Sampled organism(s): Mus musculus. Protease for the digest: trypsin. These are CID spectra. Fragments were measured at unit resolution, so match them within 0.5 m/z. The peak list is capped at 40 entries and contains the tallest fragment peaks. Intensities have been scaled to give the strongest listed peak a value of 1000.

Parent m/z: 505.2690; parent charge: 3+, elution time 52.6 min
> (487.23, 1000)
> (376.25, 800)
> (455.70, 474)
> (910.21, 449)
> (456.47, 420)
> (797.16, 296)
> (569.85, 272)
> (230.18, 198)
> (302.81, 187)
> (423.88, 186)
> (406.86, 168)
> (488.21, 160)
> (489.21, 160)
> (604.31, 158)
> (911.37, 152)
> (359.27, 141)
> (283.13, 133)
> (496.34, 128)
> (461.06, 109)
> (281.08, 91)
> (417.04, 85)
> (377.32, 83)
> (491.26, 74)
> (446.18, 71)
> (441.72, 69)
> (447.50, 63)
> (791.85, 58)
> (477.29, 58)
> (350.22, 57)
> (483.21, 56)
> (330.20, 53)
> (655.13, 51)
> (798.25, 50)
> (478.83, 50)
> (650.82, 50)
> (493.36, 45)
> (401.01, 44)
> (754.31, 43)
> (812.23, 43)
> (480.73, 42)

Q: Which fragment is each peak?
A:
y1+	376.25
y3+	604.31
y3++	302.81
y4++	359.27
y5++	423.88
b5+	797.16
b6+	910.21
b6++	455.70
b8++	569.85
y2-H2O+	487.23
b6-H3PO4+	812.23
b6-H3PO4++	406.86
b7-H2O++	496.34
y1+ 13C	377.32
b5+ 13C	798.25
b6+ 13C	911.37

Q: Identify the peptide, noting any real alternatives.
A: [TMT6plex]-AAS[Phospho]EELVEK[TMT6plex] 99%